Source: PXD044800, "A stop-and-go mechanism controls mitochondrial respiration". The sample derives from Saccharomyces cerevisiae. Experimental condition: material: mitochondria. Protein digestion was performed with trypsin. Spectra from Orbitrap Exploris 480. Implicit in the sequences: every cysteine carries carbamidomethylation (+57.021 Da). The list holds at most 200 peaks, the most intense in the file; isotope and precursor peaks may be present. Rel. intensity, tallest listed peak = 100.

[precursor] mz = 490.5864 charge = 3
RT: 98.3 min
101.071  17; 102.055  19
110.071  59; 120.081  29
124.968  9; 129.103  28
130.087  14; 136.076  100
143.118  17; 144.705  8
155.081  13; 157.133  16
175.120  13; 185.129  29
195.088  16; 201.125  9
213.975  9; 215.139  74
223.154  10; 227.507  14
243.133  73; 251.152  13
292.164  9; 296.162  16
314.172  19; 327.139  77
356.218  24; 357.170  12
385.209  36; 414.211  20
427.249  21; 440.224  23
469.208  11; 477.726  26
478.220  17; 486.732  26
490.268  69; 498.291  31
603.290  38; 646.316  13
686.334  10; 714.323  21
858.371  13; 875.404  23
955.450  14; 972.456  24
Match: LELAAPGSQYLHGN, 99%
Mods: none
Elemental formula: C65H100N18O21
Theoretical neutral mass: 1468.7310 Da
Mass error: +4.3 ppm
Precursor neutral mass: 1468.737 Da
Termini: one end was not made by the enzyme
Order not shown by the fragments: L1-E2, G7-Q9, H12-N14
Identified fragments: 327.139 = y3, 440.224 = y4, 603.290 = y5, 875.404 = y8, 972.456 = y9, 486.732 = y9++, 243.133 = b2, 356.218 = b3, 427.249 = b4, 498.291 = b5, 714.323 = y6-NH3, 858.371 = y8-NH3, 477.726 = y9-H2O++, 478.220 = y9-NH3++, 215.139 = a2, 155.081 = int(PG), 157.133 = int(LA-CO), 185.129 = int(LA), 195.088 = int(HG), 223.154 = int(LH-CO), 251.152 = int(LH), 296.162 = int(ELA-H2O), 314.172 = int(ELA), 385.209 = int(ELAA), 414.211 = int(YLH), 646.316 = int(PGSQYL), 101.071 = immonium Q, 102.055 = immonium E, 110.071 = immonium H, 136.076 = immonium Y